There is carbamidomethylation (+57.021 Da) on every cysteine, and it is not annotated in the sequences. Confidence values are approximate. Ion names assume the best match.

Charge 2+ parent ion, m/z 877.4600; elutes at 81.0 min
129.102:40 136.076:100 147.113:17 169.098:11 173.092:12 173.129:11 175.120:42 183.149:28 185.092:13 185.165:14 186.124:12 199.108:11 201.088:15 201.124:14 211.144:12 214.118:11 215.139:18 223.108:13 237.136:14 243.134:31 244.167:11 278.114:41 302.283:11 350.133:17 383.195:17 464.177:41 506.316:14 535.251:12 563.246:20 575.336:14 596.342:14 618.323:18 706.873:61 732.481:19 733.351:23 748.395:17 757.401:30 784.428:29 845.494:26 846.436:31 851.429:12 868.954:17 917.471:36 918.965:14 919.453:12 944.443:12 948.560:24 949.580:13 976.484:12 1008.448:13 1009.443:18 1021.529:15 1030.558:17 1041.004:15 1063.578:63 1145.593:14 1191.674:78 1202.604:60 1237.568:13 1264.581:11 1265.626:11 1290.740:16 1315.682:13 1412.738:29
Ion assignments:
175.120,y1
506.316,y4
732.481,y6
948.560,y8
1063.578,y9
1191.674,y10
596.342,y10²⁺
1290.740,y11
784.428,y13²⁺
350.133,b3
464.177,b4
563.246,b5
535.251,a5
868.954,precursor-NH3²⁺
136.076,imm Y
Proposed sequence: ADYNVKDTDILALFR, 99%
Mass error: +0.5 ppm
Backbone bonds with an ion: 9 of 14
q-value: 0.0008
From protein: Ribulose bisphosphate carboxylase large chain (rbcL, D1J7D6)
Protein's organism: Ectocarpus siliculosus
Measured neutral mass: 1752.905 Da
Cleavage: one end was not made by the enzyme
Order not shown by the fragments: A1-D2, T8-D9, A12-F14

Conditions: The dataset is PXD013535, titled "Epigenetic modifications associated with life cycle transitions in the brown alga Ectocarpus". Sample from Ectocarpus siliculosus. The proteins had been digested by trypsin. Fragmentation was carried out by HCD, with Q Exactive HF-X as the instrument.